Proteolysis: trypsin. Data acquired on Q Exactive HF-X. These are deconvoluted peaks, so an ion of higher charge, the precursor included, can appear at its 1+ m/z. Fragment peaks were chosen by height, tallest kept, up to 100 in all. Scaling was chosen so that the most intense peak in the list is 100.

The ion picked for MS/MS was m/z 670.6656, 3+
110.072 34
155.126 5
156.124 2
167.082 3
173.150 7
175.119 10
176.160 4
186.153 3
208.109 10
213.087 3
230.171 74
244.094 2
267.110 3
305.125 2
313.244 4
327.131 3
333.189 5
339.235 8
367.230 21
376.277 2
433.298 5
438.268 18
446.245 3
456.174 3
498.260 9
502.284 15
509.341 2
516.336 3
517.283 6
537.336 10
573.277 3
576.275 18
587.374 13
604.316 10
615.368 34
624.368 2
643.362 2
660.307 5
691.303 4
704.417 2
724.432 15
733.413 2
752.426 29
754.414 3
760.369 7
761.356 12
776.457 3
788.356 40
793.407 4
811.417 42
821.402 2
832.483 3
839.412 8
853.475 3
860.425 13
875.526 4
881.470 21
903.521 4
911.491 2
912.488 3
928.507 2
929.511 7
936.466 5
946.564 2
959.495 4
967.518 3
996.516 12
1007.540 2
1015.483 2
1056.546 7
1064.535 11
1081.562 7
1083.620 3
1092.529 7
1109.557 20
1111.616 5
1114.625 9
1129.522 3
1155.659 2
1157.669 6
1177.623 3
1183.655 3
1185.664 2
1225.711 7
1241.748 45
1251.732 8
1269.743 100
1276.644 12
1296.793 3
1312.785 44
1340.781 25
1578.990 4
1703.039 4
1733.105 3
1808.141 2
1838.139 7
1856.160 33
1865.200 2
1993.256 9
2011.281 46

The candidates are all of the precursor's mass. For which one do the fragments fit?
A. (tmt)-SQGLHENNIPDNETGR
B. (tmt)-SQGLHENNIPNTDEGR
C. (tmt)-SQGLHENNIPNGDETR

A, i.e. (tmt)-SQGLHENNIPDNETGR. Series b and y, matched ions: 14 for A, 11 for B and 11 for C.

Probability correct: 99%
Annotated peaks: 110.07: immonium H; 175.12: y1; 230.17: tag ion; 327.13: int. PDN; 333.19: y3; 456.17: int. PDNE; 498.26: b7^2; 502.28: b3; 576.28: y5; 587.37: a4; 615.37: b4; 691.30: y6; 724.43: a5; 752.43: b5; 788.36: y7; 839.41: b13^2; 853.48: a6; 881.47: b6; 1015.48: y9; 1081.56: a8; 1092.53: b8-17; 1109.56: b8; 1129.52: y10